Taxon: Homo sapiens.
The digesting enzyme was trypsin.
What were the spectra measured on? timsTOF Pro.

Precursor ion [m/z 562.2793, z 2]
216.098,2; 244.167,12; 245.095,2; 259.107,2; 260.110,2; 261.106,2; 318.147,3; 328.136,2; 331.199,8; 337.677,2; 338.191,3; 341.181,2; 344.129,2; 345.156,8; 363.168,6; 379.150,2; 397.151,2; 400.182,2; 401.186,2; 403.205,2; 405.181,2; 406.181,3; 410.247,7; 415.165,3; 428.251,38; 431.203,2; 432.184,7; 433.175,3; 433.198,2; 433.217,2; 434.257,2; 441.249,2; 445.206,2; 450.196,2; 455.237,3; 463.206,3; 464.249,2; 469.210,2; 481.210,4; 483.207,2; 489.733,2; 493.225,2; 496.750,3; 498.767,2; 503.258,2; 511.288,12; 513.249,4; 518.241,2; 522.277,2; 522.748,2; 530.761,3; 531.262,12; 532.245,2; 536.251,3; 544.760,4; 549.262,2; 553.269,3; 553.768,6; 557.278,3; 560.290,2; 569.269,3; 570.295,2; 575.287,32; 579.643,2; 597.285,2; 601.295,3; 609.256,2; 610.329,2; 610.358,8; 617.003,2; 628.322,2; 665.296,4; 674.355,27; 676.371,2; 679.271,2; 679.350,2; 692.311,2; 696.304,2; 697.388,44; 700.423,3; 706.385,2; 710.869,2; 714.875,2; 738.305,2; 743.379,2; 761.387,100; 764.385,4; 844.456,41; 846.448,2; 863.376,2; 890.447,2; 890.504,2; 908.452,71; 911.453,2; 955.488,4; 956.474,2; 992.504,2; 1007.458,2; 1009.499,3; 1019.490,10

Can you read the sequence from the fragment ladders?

The precursor m/z of 562.2793 at charge 2+ translates to a neutral mass of 1122.544 Da.

y ladder as read from the C-terminus, with water plus a proton (19.018) as the base:
y2 244.167: +225.149 = perhaps K + P (order unknown)
y3 331.199: +87.032 = S
y4 428.251: +97.052 = P
y5 575.287: +147.036 = M(+15.99)
y6 674.355: +99.068 = V
y7 761.387: +87.032 = S
y8 908.452: +147.065 = F
y9 1009.499: +101.047 = T
From the last y ion up to MH+: 114.05 = N

Series: b; read from: N-terminus; start: a proton (1.007):
b2 216.098: +215.091 = perhaps N + T, or Q + S (order unknown)
b3 363.168: +147.070 = F
b4 450.196: +87.028 = S
b5 549.262: +99.066 = V
b6 696.304: +147.042 = M(+15.99)

So far the sequence reads NTFSVM[+15.9949]PS<gap 225.149>, with masses in place of the unread parts.

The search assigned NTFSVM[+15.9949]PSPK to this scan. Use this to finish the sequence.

The gap of 225.149 is PK, calculated 225.148.
Whole peptide: calculated 1122.538 Da, measured 1122.544.

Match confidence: 0.99
Fragment matches: y2 +PK at 244.17, y3 +S at 331.20, y4 +P at 428.25, y5 +M[+15.9949] at 575.29, y6 +V at 674.36, y6++ at 337.68, y7 +S at 761.39, y8 +F at 908.45, y9 +T at 1009.50, b2 +NT at 216.10, b3 +F at 363.17, b4 +S at 450.20, b5 +V at 549.26, b6 +M[+15.9949] at 696.30, y4-H2O at 410.25, y5-CH4SO at 511.29, y5-H2O at 557.28, y6-CH4SO at 610.36, y7-CH4SO at 697.39, y7-H2O at 743.38, y8-CH4SO at 844.46, y8-H2O at 890.45, y9-NH3++ at 496.75, b3-H2O at 345.16, b4-H2O at 432.18, b4-NH3 at 433.18, b5-H2O at 531.26, b5-NH3 at 532.25, b6-NH3 at 679.27, b8-NH3 at 863.38, precursor-H2O++ at 553.27, precursor-NH3++ at 553.77, internal M[+15.9949]P at 245.10, internal FSVM[+15.9949] at 481.21